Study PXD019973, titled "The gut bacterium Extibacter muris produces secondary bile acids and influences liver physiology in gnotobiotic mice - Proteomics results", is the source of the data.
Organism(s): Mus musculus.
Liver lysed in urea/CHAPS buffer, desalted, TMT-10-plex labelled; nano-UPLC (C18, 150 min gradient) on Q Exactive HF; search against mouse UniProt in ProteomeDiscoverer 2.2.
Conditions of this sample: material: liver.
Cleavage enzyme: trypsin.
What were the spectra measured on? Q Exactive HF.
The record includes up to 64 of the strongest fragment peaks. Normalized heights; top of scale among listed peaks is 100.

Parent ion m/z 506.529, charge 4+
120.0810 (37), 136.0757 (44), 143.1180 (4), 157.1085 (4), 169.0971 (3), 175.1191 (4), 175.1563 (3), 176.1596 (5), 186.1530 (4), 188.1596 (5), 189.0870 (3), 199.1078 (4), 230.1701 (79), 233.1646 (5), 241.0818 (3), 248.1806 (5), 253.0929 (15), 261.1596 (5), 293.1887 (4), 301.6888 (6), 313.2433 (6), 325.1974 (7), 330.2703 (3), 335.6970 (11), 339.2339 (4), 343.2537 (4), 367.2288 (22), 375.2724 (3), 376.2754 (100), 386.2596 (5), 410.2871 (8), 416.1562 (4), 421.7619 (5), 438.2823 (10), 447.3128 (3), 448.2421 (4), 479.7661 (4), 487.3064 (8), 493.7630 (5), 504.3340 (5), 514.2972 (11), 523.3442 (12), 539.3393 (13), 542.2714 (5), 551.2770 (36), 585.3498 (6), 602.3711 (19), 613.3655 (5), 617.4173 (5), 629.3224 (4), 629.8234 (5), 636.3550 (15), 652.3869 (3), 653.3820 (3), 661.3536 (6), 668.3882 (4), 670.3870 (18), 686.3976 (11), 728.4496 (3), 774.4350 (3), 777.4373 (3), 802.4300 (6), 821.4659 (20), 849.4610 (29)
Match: RPAIFTYHDVGLNYK[TMT6plex]
Probability: 99%
Chemical formula: C92[13C]4H144N23[15N]O24
Calculated monoisotopic mass: 2022.0890 Da
Bond coverage: 11 of 14
Order taken from the database: R1-A3, V10-G11
Peak annotations:
120.0810 37 F immonium
136.0757 44 Y immonium
143.1180 4 ?
157.1085 4 ?
169.0971 3 int(PA)
175.1191 4 ?
175.1563 3 ?
176.1596 5 ?
186.1530 4 ?
188.1596 5 ?
189.0870 3 ?
199.1078 4 ?
230.1701 79 cleaved tag
233.1646 5 int(IF-CO)
241.0818 3 ?
248.1806 5 ?
253.0929 15 int(HD)
261.1596 5 int(IF)
293.1887 4 ?
301.6888 6 ?
313.2433 6 ?
325.1974 7 b(3)
330.2703 3 ?
335.6970 11 ?
339.2339 4 ?
343.2537 4 ?
367.2288 22 ?
375.2724 3 ?
376.2754 100 y(1)
386.2596 5 ?
410.2871 8 a(4)
416.1562 4 int(YHD)
421.7619 5 ?
438.2823 10 b(4)
447.3128 3 ?
448.2421 4 ?
479.7661 4 ?
487.3064 8 ?
493.7630 5 b(8)(2+)
504.3340 5 ?
514.2972 11 ?
523.3442 12 ?
539.3393 13 y(2)
542.2714 5 b(9)-H2O(2+)
551.2770 36 b(9)(2+)
585.3498 6 b(5)
602.3711 19 ?
613.3655 5 ?
617.4173 5 ?
629.3224 4 b(11)(2+)
629.8234 5 b(11)(2+) iso1
636.3550 15 y(3)-NH3
652.3869 3 ?
653.3820 3 y(3)
661.3536 6 ?
668.3882 4 b(6)-H2O
670.3870 18 ?
686.3976 11 b(6)
728.4496 3 ?
774.4350 3 ?
777.4373 3 ?
802.4300 6 ?
821.4659 20 a(7)
849.4610 29 b(7)